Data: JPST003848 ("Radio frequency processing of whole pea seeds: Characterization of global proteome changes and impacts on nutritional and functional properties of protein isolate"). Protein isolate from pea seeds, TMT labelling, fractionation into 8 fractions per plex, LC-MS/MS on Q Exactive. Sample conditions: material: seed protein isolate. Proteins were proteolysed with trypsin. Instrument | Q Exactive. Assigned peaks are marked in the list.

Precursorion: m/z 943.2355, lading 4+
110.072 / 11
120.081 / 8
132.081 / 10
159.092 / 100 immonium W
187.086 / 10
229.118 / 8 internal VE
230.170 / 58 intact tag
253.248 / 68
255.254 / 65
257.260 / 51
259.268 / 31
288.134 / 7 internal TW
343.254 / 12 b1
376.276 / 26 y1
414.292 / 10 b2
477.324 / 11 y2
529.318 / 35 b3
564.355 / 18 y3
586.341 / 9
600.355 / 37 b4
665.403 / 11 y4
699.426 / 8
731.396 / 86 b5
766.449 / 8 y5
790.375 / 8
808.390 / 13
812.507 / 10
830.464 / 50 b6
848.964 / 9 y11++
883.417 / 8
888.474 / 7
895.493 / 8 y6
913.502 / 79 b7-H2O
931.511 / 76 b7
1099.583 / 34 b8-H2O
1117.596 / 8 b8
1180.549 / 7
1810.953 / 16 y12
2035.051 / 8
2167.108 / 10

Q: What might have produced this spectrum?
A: (+229.16)-LADAMVTWVEAWDEINNNK(+229.16)SEETTSTK(+229.16) (firm)

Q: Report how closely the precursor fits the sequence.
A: By calculation the m/z is 943.2354, which means an error of +0.1 ppm.

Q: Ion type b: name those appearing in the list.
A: b1, b2, b3, b4, b5, b6, b7 and b8.